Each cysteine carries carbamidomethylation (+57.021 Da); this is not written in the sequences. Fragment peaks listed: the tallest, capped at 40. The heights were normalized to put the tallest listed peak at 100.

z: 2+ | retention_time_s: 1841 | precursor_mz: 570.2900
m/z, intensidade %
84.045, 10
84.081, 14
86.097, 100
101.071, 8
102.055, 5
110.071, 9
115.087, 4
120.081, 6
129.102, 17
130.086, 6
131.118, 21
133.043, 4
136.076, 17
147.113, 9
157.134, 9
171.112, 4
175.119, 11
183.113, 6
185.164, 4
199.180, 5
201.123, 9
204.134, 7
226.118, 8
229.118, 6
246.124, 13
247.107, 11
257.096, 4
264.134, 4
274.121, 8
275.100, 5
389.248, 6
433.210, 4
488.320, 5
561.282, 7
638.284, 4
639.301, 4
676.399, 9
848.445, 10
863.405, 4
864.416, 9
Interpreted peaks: 175.119 (y1); 389.248 (y3); 488.320 (y4); 676.399 (y6); 848.445 (y8); 274.121 (b2-H2O); 275.100 (b2-NH3); 101.071 (a1); 264.134 (a2); 561.282 (precursor-H2O^2); 183.113 (int TV-H2O); 201.123 (int TV); 84.045 (immonium Q-NH3); 86.097 (immonium L/I); 136.076 (immonium Y)
Leading candidate: QYGDSTVTLR
ID confidence: 0.99
Precursor error: +3.2 ppm; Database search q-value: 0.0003; Species: Phaeocystis antarctica; Measured neutral mass: 1138.565 Da

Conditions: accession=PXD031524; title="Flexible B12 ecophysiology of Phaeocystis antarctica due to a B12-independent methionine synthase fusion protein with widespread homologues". Sample source (organism): Phaeocystis antarctica. Proteolysis was carried out with trypsin. Note that the instrument was Q Exactive.